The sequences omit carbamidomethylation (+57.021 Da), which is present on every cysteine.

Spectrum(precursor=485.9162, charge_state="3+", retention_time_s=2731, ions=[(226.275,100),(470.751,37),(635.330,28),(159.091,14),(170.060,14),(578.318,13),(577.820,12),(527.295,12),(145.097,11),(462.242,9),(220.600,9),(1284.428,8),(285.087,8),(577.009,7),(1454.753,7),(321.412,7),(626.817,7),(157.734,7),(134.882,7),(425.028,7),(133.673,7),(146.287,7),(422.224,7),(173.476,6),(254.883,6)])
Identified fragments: 422.224 -> y7++ | 470.751 -> y8++ | 527.295 -> y9++ | 577.820 -> y10++ | 635.330 -> y11++ | 462.242 -> y8-NH3++ | 626.817 -> y11-NH3++ | 159.091 -> W immonium | 578.318 -> y10++ 13C
Interpretation: WDTLPSAQRPER
Probability: 0.90
Other candidates: n/a
Modifications: none; Formula: C63H98N20O20; Monoisotopic mass: 1454.7266 Da; Intensity explained: 39%; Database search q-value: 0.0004; Protein match: 3-isopropylmalate dehydrogenase (CHLRE_07g325400v5, A8I7N8); Protein's organism: Chlamydomonas reinhardtii

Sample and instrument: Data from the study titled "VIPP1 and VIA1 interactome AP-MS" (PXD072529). The study's record names Synechocystis sp. PCC 6803 and Chlamydomonas reinhardtii. The sample: extract: co-immunoprecipitation eluate, in-gel trypsin digest. Proteins were digested with trypsin. Spectra were acquired by HCD fragmentation.